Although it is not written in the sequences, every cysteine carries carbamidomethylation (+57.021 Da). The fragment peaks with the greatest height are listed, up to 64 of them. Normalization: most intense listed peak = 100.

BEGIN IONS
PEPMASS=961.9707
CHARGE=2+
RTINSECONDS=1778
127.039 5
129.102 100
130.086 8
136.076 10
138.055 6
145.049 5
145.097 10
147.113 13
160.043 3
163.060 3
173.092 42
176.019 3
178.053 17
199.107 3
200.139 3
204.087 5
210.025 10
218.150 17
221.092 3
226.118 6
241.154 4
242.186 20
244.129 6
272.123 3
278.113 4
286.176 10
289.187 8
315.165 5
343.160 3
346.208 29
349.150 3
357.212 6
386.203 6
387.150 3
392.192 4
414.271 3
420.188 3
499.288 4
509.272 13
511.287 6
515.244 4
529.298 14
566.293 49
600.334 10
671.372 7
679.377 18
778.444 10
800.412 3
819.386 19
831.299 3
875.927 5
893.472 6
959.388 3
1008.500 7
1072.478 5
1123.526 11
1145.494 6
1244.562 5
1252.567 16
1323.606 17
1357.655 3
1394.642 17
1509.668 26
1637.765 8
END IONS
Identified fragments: {"y1 +K": 147.113, "y2 +A": 218.150, "y3 +A": 289.187, "y4 +G": 346.208, "y5 +Y": 509.272, "y6 +G": 566.293, "y7 +I": 679.377, "y8 +V": 778.444, "y9 +D": 893.472, "y10 +D": 1008.500, "y11 +D": 1123.526, "y12 +E": 1252.567, "y13 +A": 1323.606, "y14 +A": 1394.642, "y15 +D": 1509.668, "y16 +K": 1637.765, "y16(2+)": 819.386, "y17(2+) +I": 875.927, "b2 +TA": 173.092, "b3 +I": 286.176, "b4 +K": 414.271, "b5 +D": 529.298, "b6 +A": 600.334, "b7 +A": 671.372, "b8 +E": 800.412, "b11 +DDD": 1145.494, "b12 +V": 1244.562, "b13 +I": 1357.655, "y1-H2O": 129.102, "y1-NH3": 130.086, "y2-H2O": 200.139, "b5-H2O": 511.287, "a2": 145.097, "GY internal": 221.092, "IK internal": 242.186, "KD internal": 244.129, "AAE internal": 272.123, "GYG internal": 278.113, "KDA internal": 315.165, "GYGA internal": 349.150, "IKD internal": 357.212, "KDAA internal": 386.203, "DAAE internal": 387.150, "immonium Y": 136.076}
Best hit: TAIKDAAEDDDVIGYGAAK
How sure: very strong
Could also be: none
Calculated mass: 1921.9269 Da
Mass error: -0.0 ppm
Explained intensity: 86%
Bonds covered: 17 of 18
Protein: Uncharacterized protein (BOX15_Mlig032554g6, A0A267H4V9)

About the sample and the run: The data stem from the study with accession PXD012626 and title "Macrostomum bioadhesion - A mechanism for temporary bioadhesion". The material is from Macrostomum lignano. Sample details: strain: DV1; material: adhesive footprints. The sample was digested using trypsin. Acquired on Q Exactive with HCD.